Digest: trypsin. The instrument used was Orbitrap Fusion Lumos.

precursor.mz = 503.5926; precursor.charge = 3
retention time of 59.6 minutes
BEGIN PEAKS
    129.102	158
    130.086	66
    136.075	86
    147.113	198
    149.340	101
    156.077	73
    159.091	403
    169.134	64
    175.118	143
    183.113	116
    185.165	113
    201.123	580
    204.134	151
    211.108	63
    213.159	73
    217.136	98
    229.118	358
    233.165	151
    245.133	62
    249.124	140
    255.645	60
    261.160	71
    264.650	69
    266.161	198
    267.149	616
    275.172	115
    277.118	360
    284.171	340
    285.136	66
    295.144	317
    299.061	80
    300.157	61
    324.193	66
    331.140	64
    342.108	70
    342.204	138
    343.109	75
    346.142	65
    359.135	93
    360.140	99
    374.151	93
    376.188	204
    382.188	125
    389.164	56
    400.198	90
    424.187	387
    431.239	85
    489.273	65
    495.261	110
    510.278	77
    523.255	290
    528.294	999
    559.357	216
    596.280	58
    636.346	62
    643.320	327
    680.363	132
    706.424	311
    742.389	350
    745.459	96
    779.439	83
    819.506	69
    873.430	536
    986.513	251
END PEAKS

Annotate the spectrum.
m/z 147.113: y1
m/z 284.171: y2
m/z 431.239: y3
m/z 528.294: y4
m/z 264.650: y4++
m/z 643.320: y5
m/z 742.389: y6
m/z 873.430: y7
m/z 986.513: y8
m/z 295.144: b2
m/z 424.187: b3
m/z 523.255: b4
m/z 636.346: b5
m/z 129.102: y1-H2O
m/z 130.086: y1-NH3
m/z 266.161: y2-H2O
m/z 267.149: a2
m/z 495.261: a4
m/z 185.165: int VI-CO
m/z 201.123: int EV-CO
m/z 211.108: int EV-H2O
m/z 213.159: int VI
m/z 217.136: int IM-CO
m/z 229.118: int EV
m/z 245.133: int IM
m/z 249.124: int FE-CO
m/z 277.118: int FE
m/z 285.136: int FH
m/z 324.193: int EVI-H2O
m/z 342.204: int EVI
m/z 346.142: int MVD
m/z 376.188: int FEV
m/z 382.188: int PFH
m/z 489.273: int FEVI

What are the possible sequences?
FFEVIMVDPFHK (0.99)

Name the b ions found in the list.
b2, b3, b4 and b5.

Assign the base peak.
m/z 528.294 represents y4, namely the last 4 residues (PFHK), charge 1+.